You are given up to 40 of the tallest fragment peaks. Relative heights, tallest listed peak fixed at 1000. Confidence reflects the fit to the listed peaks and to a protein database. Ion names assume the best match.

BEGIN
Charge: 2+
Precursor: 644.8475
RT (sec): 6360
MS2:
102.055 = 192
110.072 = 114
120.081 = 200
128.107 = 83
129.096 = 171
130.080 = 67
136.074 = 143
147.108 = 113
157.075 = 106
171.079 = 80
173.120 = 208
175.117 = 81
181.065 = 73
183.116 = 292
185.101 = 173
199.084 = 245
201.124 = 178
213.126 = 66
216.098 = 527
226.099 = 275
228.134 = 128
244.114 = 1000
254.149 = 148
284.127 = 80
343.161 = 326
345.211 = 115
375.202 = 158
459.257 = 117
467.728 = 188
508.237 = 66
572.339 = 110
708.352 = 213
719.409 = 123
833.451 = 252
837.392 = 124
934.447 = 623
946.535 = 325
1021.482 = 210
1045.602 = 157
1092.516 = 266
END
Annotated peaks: [(102.055, "immonium E"), (120.081, "immonium F"), (216.098, "a2"), (343.161, "b3"), (345.211, "y3"), (375.202, "LNF internal"), (459.257, "y4"), (572.339, "y5"), (719.409, "y6"), (833.451, "y7"), (946.535, "y8"), (1045.602, "y9")]
Sequence: NEVLNFLNTPK
ID confidence: very high, 99%
Elemental formula: C58H93N15O18
Calculated mass: 1287.6823 Da
Precursor mass error: -1.4 ppm
Explained intensity: 32%
Bonds covered: 7 of 10
Observed mass: 1287.680 Da

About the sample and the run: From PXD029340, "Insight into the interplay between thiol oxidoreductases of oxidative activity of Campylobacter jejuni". The material is from Campylobacter jejuni subsp. jejuni 81116. Experimental condition: strain: 81116; genome: CP000814; material: cells; extract: periplasmic proteins (osmotic shock, TCA precipitation); medium: BHI with 5% fetal bovine serum; time: 16-18 h; setting: microaerobic, 37 °C. The enzyme used for digestion was trypsin. Acquisition was done on Q Exactive.